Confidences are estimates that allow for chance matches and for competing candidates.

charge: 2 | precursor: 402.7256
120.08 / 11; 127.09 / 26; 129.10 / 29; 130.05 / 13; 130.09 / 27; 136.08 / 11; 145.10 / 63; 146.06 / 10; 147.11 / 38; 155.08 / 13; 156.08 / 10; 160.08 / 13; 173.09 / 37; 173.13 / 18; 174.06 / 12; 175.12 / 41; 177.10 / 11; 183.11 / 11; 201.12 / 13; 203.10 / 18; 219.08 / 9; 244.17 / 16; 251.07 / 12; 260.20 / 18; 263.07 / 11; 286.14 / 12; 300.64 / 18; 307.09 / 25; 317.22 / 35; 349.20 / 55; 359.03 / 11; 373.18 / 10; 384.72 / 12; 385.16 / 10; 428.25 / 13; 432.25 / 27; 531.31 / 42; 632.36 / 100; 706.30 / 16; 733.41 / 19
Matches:
1. ATTVDGLK - 0.99
Monoisotopic mass: 803.4389 Da | Error: -2.8 ppm | Share of listed intensity explained: 58% | Cleavages seen: 7 of 7 | Protein match: DNA, SC111 (AO090701000838, Q2U7H4) | Protein positions: 23-30 | Organism: Aspergillus oryzae | Measured neutral mass: 803.437 Da | Order not shown by the fragments: none
Peak identities: [(632.36, "y6"), (145.10, "a2"), (531.31, "y5"), (147.11, "y1"), (173.09, "b2"), (317.22, "y3"), (129.10, "y1-18"), (130.09, "y1-17"), (432.25, "y4"), (733.41, "y7"), (260.20, "y2"), (203.10, "int(TT)"), (173.13, "int(TV-28)"), (201.12, "int(TV)"), (155.08, "b2-18"), (286.14, "int(DGL)"), (183.11, "int(TV-18)")]

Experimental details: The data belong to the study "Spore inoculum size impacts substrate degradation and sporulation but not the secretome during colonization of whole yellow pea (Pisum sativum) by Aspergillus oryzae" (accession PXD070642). Species listed for the study: Lathyrus oleraceus and Aspergillus oryzae RIB40. Recorded for this sample: material: aqueous extract of colonized pea; time: 7 days; medium: whole yellow pea (solid-state fermentation). The digestion used trypsin. Source instrument: Orbitrap Exploris 480.